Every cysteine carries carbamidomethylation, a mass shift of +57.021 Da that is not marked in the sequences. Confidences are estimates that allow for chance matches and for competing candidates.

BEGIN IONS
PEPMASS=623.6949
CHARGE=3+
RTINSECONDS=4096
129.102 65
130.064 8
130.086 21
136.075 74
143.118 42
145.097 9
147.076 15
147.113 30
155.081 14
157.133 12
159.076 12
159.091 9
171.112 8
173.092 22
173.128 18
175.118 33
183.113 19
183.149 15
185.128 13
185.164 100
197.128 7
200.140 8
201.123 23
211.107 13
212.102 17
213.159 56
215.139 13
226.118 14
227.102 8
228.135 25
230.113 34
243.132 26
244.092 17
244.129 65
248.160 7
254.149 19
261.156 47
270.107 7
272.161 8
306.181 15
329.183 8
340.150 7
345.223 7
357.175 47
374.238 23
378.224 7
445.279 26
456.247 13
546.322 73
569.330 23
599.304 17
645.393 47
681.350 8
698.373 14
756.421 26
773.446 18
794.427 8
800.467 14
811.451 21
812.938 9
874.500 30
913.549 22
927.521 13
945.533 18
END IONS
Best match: IVLNEIELATQVTALNK, confident
PTMs: none
Formula: C83H145N21O27
Calculated mass: 1868.0619 Da
Precursor error: +0.5 ppm
Share of listed intensity explained: 74%
Bonds covered: 12 of 16
From protein: High light inducible protein (PTTT1_LOCUS33809, A0A8J9S927)
Position in protein: 83-99
Order not shown by the fragments: I1-V2, L3-E5, I6-E7
Marked peaks:
129.102 → y1-H2O
130.086 → y1-NH3
145.097 → int. AT-CO
147.113 → y1
155.081 → int. AT-H2O
157.133 → int. LA-CO
173.092 → int. AT
173.128 → int. VT-CO
183.113 → int. VT-H2O
185.128 → int. LA
185.164 → a2
200.140 → int. LN-CO
201.123 → int. VT
212.102 → int. TQ-H2O
213.159 → b2
215.139 → int. EI-CO
228.135 → int. LN
230.113 → int. TQ
243.132 → int. EI
244.092 → int. NE
244.129 → y2-NH3
254.149 → int. VTA-H2O
261.156 → y2
272.161 → int. VTA
329.183 → int. TQV
357.175 → int. LNE
374.238 → y3
378.224 → y7-H2O 2+
445.279 → y4
456.247 → int. VLNE
546.322 → y5
569.330 → b5
645.393 → y6
756.421 → y7-NH3
773.446 → y7
794.427 → b7-NH3
811.451 → b7
874.500 → y8
927.521 → y9-H2O
945.533 → y9

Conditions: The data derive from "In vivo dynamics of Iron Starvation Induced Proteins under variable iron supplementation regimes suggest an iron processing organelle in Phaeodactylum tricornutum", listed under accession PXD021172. The sample comes from Phaeodactylum tricornutum. Sample conditions: material: cells. Protein cleavage by trypsin. The instrument was Q Exactive Plus.